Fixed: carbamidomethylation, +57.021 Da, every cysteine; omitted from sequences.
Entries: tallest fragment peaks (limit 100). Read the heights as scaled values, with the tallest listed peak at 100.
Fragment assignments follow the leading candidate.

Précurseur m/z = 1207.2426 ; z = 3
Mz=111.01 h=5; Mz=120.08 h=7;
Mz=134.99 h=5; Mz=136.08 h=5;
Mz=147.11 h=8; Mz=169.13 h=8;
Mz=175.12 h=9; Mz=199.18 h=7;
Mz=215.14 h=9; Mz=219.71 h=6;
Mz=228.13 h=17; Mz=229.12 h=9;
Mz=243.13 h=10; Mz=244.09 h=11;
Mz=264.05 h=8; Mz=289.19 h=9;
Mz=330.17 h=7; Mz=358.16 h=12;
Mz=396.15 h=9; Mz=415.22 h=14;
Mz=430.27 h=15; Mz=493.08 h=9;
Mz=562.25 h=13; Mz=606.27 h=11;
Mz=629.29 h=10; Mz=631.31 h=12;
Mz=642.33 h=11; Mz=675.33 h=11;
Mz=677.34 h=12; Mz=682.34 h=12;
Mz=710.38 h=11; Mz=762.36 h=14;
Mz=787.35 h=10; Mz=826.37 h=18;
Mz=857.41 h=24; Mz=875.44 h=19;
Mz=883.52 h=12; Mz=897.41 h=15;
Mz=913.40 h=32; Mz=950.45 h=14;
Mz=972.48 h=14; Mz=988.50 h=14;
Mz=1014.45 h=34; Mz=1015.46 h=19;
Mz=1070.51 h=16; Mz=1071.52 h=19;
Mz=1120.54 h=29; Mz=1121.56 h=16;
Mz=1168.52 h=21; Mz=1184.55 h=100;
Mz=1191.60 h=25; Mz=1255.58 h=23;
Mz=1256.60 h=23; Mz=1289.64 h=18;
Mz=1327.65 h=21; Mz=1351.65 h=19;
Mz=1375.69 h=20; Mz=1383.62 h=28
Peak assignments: 147.11: y1 +K, 289.19: y3 +AA, 826.37: y8, 913.40: y9 +S, 1014.45: y10 +T, 1184.55: y12 +GL, 1255.58: y13 +A, 1383.62: y15 +GA, 1070.51: y22++, 1120.54: y33+++, 562.25: b5, 675.33: b6 +L, 988.50: b9 +EAI, 1351.65: b12 +TFD, 762.36: y8-CH4SO, 857.41: b8-H2O, 1071.52: b10-H2O, 215.14: TL internal, 243.13: LE internal, 244.09: QD internal, 358.16: DEL internal, 415.22: EATL internal, 120.08: Imm-F
Top candidate: LM[Oxidation]EATLEAITFDELVGIQDMGAAGLTSSSSEM[Oxidation]AAK [90%]
Monoisotopic mass: 3618.6991 Da
Mass error: +1.9 ppm
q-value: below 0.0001
Protein match: Phosphoribosylformylglycinamidine synthase subunit PurL (purL, P65900)
Position in protein: 255-289
Species: Staphylococcus aureus

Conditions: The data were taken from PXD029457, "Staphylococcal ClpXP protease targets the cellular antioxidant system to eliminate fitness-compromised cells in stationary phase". Species: Staphylococcus aureus. Proteolytic enzyme: trypsin. The measurements were made on Orbitrap Fusion Lumos.